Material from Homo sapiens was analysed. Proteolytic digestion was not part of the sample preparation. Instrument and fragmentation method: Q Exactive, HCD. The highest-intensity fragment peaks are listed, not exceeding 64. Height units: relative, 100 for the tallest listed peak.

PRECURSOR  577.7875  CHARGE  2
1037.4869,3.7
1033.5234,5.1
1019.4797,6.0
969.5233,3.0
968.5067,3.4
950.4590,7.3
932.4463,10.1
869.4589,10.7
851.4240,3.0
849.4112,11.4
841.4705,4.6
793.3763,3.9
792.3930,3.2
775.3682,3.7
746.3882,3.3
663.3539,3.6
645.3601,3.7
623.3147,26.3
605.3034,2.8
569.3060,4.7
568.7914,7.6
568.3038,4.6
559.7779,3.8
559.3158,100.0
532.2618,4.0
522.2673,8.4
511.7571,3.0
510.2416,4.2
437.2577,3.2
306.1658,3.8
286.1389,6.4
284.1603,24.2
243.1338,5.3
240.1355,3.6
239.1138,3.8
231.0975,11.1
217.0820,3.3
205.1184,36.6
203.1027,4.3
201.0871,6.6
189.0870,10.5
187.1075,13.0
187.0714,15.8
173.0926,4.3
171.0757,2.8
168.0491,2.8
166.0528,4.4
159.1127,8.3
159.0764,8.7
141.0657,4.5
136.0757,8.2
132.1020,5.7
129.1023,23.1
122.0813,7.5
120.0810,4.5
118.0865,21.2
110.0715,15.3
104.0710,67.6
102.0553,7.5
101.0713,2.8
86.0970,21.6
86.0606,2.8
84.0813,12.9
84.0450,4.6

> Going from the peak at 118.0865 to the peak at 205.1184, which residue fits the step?
The peaks are 87.0319 apart, matching serine (S) with residue mass 87.0320.

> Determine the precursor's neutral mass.
1153.560 Da [(m/z − 1.00728) × 2].

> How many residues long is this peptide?
It has 11 residues.

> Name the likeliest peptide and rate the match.
1. GEVVHTPETSV: confident, 99%

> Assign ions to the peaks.
118.0865 is y1; 205.1184 is y2; 306.1658 is y3; 532.2618 is y5; 968.5067 is y9; 187.0714 is b2; 286.1389 is b3; 522.2673 is b5; 623.3147 is b6; 849.4112 is b8; 950.4590 is b9; 1037.4869 is b10; 187.1075 is y2-H2O; 851.4240 is y8-H2O; 605.3034 is b6-H2O; 932.4463 is b9-H2O; 1019.4797 is b10-H2O; 510.2416 is b10-H2O 2+; 159.0764 is a2; 84.0450 is Imm-E-H2O; 102.0553 is Imm-E; 110.0715 is Imm-H

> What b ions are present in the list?
b2, b3, b5, b6, b8, b9 and b10.